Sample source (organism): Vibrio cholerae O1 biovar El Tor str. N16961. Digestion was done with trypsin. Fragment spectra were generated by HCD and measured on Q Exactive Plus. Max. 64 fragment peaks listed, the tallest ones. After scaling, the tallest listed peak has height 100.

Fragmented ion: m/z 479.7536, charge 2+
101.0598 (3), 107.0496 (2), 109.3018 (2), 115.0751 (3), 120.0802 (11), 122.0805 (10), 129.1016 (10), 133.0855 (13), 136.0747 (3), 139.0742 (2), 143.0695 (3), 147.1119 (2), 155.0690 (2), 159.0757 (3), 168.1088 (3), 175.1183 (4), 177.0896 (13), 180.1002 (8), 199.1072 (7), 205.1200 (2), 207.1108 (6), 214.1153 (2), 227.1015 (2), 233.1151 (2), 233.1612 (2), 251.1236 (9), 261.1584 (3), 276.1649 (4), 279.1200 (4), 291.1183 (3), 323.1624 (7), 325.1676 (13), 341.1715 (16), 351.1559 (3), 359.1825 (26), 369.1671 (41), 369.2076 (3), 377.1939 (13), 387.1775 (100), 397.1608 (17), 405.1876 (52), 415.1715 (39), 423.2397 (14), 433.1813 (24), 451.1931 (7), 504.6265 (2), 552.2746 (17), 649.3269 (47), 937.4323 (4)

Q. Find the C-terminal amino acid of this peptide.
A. R, that is, arginine.

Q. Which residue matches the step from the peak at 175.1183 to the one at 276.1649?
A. Here the gap is 101.0466, a match for threonine (T) with its residue mass of 101.0477.

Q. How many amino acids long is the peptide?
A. 8 residues.

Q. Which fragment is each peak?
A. 120.08 -> immonium F; 175.12 -> y_1; 276.16 -> y_2; 325.17 -> y_5++; 552.27 -> y_4; 649.33 -> y_5

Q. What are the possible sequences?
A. (pyro)-QVVPEFTR
Reliability: 98%
Other contenders: n/a

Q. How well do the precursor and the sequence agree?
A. The mass error is +0.7 ppm, as the calculated m/z is 479.7533.

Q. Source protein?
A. Ribonucleoside-diphosphate reductase (VC_1256, Q9KSK0), residues 654 to 661.